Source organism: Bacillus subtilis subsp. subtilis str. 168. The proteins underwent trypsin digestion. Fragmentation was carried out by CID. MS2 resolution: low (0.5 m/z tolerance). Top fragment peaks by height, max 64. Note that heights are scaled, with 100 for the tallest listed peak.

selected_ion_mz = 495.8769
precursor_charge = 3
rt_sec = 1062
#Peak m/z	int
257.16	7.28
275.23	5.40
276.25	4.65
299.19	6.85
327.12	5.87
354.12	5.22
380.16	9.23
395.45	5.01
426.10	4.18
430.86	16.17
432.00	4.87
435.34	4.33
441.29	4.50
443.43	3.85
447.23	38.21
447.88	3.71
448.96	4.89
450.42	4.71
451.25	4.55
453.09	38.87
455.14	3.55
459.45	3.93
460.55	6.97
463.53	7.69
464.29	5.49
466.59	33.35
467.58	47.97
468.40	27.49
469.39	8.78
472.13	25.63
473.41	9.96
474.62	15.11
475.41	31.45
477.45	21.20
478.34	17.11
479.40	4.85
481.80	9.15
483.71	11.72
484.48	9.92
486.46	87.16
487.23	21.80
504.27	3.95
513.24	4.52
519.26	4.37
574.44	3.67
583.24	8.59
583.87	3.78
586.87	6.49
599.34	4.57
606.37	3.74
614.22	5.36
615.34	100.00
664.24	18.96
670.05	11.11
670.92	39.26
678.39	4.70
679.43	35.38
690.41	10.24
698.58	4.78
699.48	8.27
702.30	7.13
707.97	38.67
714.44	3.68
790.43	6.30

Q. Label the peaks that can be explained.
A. 275.23 y2+ +KK, 519.26 y4+ +DE, 513.24 y8++, 586.87 y9++ +M[Oxidation], 615.34 y10++ +G, 679.43 y11++ +Q, 707.97 y12++ +G, 475.41 b9-H2O++

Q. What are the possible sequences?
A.
  AGQGM[Oxidation]EM[Oxidation]TEDEKK, secure

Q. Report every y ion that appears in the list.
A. y2, y4, y8, y9, y10, y11 and y12.

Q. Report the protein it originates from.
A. FMN-dependent NADH:quinone oxidoreductase 1 (azoR1, O35022), residues 63 to 75.

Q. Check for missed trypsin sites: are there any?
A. Cleavage was missed after K12, for a total of 1.